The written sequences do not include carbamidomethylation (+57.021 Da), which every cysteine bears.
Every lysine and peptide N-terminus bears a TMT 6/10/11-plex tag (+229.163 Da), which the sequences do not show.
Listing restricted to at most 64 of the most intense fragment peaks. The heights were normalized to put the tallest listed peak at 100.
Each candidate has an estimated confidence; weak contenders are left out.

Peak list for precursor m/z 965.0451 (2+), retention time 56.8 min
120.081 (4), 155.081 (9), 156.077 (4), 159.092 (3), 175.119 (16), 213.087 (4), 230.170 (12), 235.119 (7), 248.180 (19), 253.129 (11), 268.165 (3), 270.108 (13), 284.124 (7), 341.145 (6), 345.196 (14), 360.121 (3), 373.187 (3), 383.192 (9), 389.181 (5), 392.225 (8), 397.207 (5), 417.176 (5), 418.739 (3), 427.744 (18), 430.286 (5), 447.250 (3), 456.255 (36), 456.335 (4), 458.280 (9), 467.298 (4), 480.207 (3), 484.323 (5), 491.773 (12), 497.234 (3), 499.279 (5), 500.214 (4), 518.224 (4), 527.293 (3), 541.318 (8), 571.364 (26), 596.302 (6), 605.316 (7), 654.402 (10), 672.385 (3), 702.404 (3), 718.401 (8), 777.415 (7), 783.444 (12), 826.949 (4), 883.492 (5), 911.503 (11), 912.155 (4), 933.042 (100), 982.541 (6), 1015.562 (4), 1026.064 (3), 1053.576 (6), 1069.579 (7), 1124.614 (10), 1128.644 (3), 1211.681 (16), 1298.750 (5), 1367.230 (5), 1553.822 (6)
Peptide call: DLM(ox)LPTEIVGMPIVR
P(correct): 99%
Also possible: n/a
PTMs: oxidation on M3 | Chemical formula: C83[13C]4H150N19[15N]O24S2 | Error: +4.1 ppm | Bond coverage: 7 of 14 | Source protein: Pantothenate synthetase (panC, A0ABX6NH73) | Position in protein: 163-177 | Precursor neutral mass: 1928.076 Da | Residues whose order the peaks leave open: P5-V9, G10-M11, P12-V14
Fragment ions:
175.119: y(1)
230.170: tag ion
345.196: b(1)
430.286: a(2)
458.280: b(2)
467.298: y(4)-NH3
484.323: y(4)
541.318: b(3)-CH4SO
605.316: b(3)
654.402: b(4)-CH4SO
672.385: y(6)
718.401: b(4)
933.042: precursor-CH4SO++
1211.681: y(11)

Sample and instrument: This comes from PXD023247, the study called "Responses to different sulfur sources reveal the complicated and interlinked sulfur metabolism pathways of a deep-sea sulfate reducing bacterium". In terms of species, the sample is from Oceanidesulfovibrio marinus. Cleaved with trypsin. Fragment spectra were generated by HCD and measured on Q Exactive Plus.